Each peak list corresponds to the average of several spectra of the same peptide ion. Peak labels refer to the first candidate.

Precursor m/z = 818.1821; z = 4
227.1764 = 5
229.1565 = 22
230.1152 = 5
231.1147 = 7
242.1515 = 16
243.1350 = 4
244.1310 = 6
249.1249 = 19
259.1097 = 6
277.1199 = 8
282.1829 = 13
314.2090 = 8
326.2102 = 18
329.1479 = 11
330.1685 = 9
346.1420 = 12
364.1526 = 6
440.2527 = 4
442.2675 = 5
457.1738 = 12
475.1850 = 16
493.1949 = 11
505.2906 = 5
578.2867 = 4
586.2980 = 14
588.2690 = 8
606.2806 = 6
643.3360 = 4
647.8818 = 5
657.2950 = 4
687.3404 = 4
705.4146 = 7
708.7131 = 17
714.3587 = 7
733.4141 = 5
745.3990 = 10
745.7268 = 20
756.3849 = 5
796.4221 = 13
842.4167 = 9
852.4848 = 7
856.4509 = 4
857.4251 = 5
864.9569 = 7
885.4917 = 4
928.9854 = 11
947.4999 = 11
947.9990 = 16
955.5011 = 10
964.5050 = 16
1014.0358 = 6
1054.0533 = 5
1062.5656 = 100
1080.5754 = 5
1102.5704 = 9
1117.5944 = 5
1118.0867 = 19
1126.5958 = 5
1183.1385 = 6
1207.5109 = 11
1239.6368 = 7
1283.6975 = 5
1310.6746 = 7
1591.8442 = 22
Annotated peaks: y20++ (1062.5656); y14 (1591.8442); a2 (249.1249); y21-NH3++ (1118.0867); y20+++ (708.7131); y18++ (964.5050); b4-H2O (475.1850); int. LQ (242.1515); y5 (586.2980); y14++ (796.4221); int. PAI (282.1829); b3-H2O (346.1420); b4 (493.1949); y17++ (928.9854); y8 (955.5011); y9 (1102.5704); int. SEI (330.1685); y7 (842.4167); int. SLL (314.2090); b5-H2O (588.2690); b2 (277.1199); y11 (1310.6746); y6 (714.3587); y10 (1239.6368); y15++ (864.9569); y19++ (1014.0358); b2-H2O (259.1097); y22++ (1183.1385); b5 (606.2806); b3 (364.1526); y21-H2O++ (1117.5944); y21++ (1126.5958); int. LL (227.1764); y20-NH3++ (1054.0533); int. SLLQ (442.2675); y18+++ (643.3360); a5 (578.2867); int. EI (243.1350); b6-H2O (687.3404)
Interpretation: EFSEIVSLLQPVAGAHPAIAHFLQQPNAER - 0.99
Mods: none
Calculated monoisotopic mass: 3268.6993 Da
Share of listed intensity explained: 68%
Order not shown by the fragments: E1-F2, V6-L8, G14-A15, P17-I19, P26-R30

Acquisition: Origin (species): Escherichia coli. Fragmentation was carried out by HCD.